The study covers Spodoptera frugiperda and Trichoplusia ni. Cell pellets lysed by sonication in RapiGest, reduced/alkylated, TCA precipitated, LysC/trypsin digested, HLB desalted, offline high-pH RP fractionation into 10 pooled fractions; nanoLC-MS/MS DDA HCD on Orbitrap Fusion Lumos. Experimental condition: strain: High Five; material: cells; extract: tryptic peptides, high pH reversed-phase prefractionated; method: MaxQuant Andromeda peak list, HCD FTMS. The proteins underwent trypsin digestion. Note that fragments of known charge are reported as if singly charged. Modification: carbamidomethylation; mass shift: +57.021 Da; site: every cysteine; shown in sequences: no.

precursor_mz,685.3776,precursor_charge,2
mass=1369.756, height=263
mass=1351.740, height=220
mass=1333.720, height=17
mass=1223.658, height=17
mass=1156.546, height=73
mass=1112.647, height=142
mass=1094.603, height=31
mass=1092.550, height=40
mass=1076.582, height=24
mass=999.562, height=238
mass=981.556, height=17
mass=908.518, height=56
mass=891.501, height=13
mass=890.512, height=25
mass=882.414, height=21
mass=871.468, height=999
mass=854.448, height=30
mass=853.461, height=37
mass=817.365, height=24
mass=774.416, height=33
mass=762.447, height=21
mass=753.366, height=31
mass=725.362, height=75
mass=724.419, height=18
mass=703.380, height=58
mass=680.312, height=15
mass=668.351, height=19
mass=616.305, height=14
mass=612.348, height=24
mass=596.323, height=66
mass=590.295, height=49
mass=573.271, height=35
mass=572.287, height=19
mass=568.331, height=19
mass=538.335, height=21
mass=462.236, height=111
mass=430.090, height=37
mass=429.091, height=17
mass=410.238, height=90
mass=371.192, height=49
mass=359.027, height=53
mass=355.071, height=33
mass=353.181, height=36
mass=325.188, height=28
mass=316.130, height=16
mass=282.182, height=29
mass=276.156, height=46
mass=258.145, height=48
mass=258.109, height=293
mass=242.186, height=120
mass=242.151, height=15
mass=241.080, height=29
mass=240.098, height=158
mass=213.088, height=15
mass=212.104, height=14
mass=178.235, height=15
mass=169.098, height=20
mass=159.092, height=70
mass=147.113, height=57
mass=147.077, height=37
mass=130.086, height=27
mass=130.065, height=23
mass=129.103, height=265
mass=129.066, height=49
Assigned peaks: 871.468: y7, 258.109: b2, 129.103: y1-H2O, 1369.756: prec, 999.562: y8, 240.098: b2-H2O, 1112.647: y9, 242.186: int LK, 462.236: y3, 410.238: int PALQ, 725.362: int PALQWE, 159.092: imm. W, 596.323: int PALQW, 703.380: y5, 147.113: y1, 908.518: b8, 590.295: y4, 371.192: b3, 258.145: y2-H2O, 276.156: y2, 853.461: y7-H2O, 353.181: b3-H2O, 573.271: y4-NH3, 774.416: y6, 1094.603: b9, 854.448: y7-NH3, 241.080: b2-NH3, 282.182: int PAL, 325.188: b6-H2O++, 130.086: y1-NH3, 890.512: b8-H2O, 1076.582: b9-H2O, 612.348: y10-NH3++, 762.447: b7-H2O, 169.098: int PA, 572.287: y4-H2O, 981.556: y8-H2O, 316.130: int WE, 242.151: int QL, 891.501: b8-NH3
Peptide: EQLKPALQWEK
Confidence: 99%
Modifications: none
Formula: C63H100N16O18
Calculated mass: 1368.7402 Da
Error: +0.4 ppm
Share of listed intensity explained: 82%
Cleavages seen: 9 of 10
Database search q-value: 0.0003
Protein: NPC intracellular cholesterol transporter 1 isoform X1 (LOC113497190, A0A7E5VWB4)
Position in protein: 604-614
Taxon: Trichoplusia ni
Measured neutral mass: 1368.741 Da